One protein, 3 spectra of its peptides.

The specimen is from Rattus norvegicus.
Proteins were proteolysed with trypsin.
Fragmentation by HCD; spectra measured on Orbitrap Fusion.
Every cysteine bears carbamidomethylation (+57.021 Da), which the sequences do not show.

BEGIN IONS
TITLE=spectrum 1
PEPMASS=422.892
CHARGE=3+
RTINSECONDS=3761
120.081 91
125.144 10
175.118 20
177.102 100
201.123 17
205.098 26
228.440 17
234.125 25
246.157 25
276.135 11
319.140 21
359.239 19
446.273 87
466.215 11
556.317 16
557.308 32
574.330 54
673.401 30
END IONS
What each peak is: y1 +R = 175.118, y2 +A = 246.157, y3 +L = 359.239, y4 +S = 446.273, y5 +Q = 574.330, y6 +V = 673.401, b2 +GF = 205.098, b3 +N = 319.140, b4 +F = 466.215, y5-H2O = 556.317, y5-NH3 = 557.308, a2 = 177.102, int. SL = 201.123, int. FQ = 276.135, Imm-F = 120.081
Putative peptide: GFNFQVQSLAR [high, 99%]

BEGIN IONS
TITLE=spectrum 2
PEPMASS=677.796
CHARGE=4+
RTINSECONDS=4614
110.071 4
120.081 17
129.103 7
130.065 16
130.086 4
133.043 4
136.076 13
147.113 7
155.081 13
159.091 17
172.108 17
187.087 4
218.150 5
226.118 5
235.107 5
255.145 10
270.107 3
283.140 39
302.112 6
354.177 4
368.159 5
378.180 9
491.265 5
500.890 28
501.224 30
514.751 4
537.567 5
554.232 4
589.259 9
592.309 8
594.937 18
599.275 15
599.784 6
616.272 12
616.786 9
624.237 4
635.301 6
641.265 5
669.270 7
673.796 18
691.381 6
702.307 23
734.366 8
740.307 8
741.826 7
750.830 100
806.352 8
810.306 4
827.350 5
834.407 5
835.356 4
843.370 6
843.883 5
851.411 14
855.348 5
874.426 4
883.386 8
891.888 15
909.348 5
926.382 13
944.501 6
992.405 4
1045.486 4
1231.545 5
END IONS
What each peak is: y1 +K = 147.113, y2 +A = 218.150, y3 +C = 378.180, y4 +L = 491.265, y5 +T = 592.309, y6 +V = 691.381, y7 +C = 851.411, y9 +GH = 1045.486, y11 +GE = 1231.545, y11²⁺ = 616.272, y12²⁺ +N[+0.9840] = 673.796, y13²⁺ +G = 702.307, y14²⁺ +P = 750.830, y14³⁺ = 500.890, y16²⁺ +GQ = 843.370, y17²⁺ +P = 891.888, y17³⁺ = 594.937, b2 +WD = 302.112, b5 +FGY = 669.270, b6 +W = 855.348, b7 +A = 926.382, y1-H2O = 129.103, y1-NH3 = 130.086, y14-H2O²⁺ = 741.826, y15-NH3²⁺ = 806.352, y17-NH3²⁺ = 883.386, a6 = 827.350, int. PG = 155.081, int. QP = 226.118, int. PGN[+0.9840] = 270.107, int. PGQ = 283.140, int. APGQ = 354.177, int. FGY = 368.159, Imm-H = 110.071, Imm-F = 120.081, Imm-C(cam) = 133.043, Imm-Y = 136.076, Imm-W = 159.091, y14³⁺ iso1 = 501.224
Putative peptide: WDFGYWAPGQPGN[+0.9840]GEGHCVTLCAK [high, 98%]

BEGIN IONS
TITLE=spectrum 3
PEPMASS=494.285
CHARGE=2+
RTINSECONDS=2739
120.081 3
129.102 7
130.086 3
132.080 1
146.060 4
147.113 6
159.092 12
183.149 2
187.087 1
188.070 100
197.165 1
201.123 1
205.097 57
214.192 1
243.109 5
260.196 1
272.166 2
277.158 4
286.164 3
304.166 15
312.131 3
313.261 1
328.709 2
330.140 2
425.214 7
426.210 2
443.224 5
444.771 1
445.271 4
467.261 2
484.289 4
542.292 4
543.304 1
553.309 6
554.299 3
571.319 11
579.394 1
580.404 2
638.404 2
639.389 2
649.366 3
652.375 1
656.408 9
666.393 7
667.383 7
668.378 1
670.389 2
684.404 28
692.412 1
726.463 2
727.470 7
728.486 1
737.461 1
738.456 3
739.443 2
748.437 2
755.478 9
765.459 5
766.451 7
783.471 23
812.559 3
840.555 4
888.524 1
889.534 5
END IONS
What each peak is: y1 +W = 205.097, y2 +V = 304.166, b4 = 484.289, b5 +S = 571.319, b5²⁺ = 286.164, b6 +I = 684.404, b7 +V = 783.471, y1-H2O = 187.087, b4-NH3 = 467.261, b5-H2O = 553.309, b5-H2O²⁺ = 277.158, b6-H2O = 666.393, b6-NH3 = 667.383, b7-H2O = 765.459, b7-NH3 = 766.451, a2 = 214.192, a6 = 656.408, a7 = 755.478, int. SI = 201.123, int. NQ = 243.109, int. NQS-H2O = 312.131, int. NQS = 330.140, int. INQS = 443.224, Imm-W = 159.092
Putative peptide: KINQSIVW [fairly high, 95%]

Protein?
Proteoglycan 3 (Predicted) (Prg3, A6HMS6).

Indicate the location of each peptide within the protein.
GFNFQVQSLAR (143-153), KINQSIVW (154-161), WDFGYWAPGQPGNGEGHCVTLCAK (183-206).

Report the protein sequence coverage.
Of 225 residues, they cover 43 (19%).